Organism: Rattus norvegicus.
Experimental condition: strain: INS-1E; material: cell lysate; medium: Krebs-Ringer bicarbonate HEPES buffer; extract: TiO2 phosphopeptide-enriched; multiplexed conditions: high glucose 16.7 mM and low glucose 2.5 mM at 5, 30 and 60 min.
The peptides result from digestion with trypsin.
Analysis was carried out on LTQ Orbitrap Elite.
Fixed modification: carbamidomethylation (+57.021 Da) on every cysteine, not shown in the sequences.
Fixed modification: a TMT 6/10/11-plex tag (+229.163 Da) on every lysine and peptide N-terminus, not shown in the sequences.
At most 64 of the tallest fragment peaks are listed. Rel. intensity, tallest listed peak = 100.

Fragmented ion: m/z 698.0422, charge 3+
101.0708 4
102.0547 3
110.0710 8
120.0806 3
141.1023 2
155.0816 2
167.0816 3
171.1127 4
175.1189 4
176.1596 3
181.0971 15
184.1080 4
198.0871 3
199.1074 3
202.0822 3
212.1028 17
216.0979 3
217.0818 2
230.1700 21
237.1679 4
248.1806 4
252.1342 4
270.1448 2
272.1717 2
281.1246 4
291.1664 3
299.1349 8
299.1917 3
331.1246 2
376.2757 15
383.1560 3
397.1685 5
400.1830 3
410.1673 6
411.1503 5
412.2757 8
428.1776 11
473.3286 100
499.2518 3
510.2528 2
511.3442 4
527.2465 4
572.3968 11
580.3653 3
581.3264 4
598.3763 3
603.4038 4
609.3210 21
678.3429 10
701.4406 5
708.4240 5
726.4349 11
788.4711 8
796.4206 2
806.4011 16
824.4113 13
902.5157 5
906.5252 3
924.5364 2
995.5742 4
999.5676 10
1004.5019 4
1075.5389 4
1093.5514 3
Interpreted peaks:
- 376.2757: y1
- 473.3286: y2
- 237.1679: y2^2
- 572.3968: y3
- 701.4406: y4
- 788.4711: y5
- 902.5157: y6
- 999.5676: y7
- 397.1685: b1
- 510.2528: b2
- 609.3210: b3
- 824.4113: b5
- 1093.5514: b8
- 412.2757: b2-98
- 511.3442: b3-98
- 598.3763: b4-98
- 678.3429: b4-18
- 726.4349: b5-98
- 806.4011: b5-18
- 924.5364: b7-98
- 1004.5019: b7-18
- 995.5742: b8-98
- 1075.5389: b8-18
- 581.3264: a3
- 796.4206: a5
- 171.1127: internal-PT-28
- 181.0971: internal-PT-18
- 184.1080: internal-PN-28
- 198.0871: internal-SQ-18
- 199.1074: internal-PT
- 202.0822: internal-NS
- 212.1028: internal-PN
- 216.0979: internal-SQ
- 217.0818: internal-SE
- 252.1342: internal-PTA-18
- 270.1448: internal-PTA
- 281.1246: internal-PNS-18
- 299.1349: internal-PNS
- 331.1246: internal-NSE
- 428.1776: internal-PNSE
- 527.2465: internal-PNSEV
- 101.0708: imm. Q
- 102.0547: imm. E
- 230.1700: cleaved tag
Putative IDs:
1) S(ph)LVSQPTAPNSEVPK [0.99]
PTMs: phosphorylation on S1; Chemical formula: C83[13C]8H153N20[15N]2O31P; Calculated mass: 2091.1019 Da; Error: +1.4 ppm; Share of listed intensity explained: 84%; Cleavages seen: 11 of 14; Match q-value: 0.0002; Protein: FERM, ARHGEF and pleckstrin domain-containing protein 1 (Farp1, F1LYQ8); Organism: Rattus norvegicus; Neutral mass: 2091.105 Da